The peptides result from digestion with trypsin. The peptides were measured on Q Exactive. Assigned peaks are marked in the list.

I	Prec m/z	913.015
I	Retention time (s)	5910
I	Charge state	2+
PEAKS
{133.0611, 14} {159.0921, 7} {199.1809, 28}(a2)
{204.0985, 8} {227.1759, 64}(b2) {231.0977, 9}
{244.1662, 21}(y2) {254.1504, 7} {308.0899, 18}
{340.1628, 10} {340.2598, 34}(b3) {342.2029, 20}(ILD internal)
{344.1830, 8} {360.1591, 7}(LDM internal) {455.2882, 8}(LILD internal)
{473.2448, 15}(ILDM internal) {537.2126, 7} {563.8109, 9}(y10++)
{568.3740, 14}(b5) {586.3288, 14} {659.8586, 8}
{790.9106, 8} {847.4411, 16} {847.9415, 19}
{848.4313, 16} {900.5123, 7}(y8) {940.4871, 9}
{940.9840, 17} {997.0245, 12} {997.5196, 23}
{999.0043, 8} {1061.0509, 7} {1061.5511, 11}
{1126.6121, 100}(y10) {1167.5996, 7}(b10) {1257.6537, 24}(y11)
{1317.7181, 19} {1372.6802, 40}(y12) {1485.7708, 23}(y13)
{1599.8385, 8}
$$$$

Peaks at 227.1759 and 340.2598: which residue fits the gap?
The gap amounts to 113.0839; the matching residue is leucine or isoleucine (L/I) at residue mass 113.0841.

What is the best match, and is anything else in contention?
LLILDMPENQLTSLPK - almost certain

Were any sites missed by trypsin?
Zero.

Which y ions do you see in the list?
y2, y8, y10, y11, y12 and y13.